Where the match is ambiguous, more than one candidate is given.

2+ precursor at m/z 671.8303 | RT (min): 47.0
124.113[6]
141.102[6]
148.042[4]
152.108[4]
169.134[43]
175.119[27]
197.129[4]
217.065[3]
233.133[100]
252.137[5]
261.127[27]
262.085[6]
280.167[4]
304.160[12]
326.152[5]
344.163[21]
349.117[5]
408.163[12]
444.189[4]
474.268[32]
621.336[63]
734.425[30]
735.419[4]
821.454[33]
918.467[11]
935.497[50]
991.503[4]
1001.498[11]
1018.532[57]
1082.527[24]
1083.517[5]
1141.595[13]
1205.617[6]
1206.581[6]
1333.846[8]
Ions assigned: [(175.119, "y1 +R"), (935.497, "y8"), (1082.527, "y9 +M(+15.99)"), (261.127, "b2 +M(+15.99)L"), (408.163, "b3 +M(+15.99)"), (918.467, "y8-NH3"), (1018.532, "y9-CH4SO"), (197.129, "b2-CH4SO"), (344.163, "b3-CH4SO"), (233.133, "a2")]
Interpretation: M(+15.99)LM(+15.99)ITSFTNPR
Match confidence: high
Modifications: oxidation on M1 and oxidation on M3; Elemental formula: C57H95N15O18S2; Calculated monoisotopic mass: 1341.6421 Da; Bonds covered: 3 of 10; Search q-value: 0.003; Observed mass: 1341.646 Da

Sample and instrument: The sample was digested using trypsin. Fragmentation was carried out by HCD.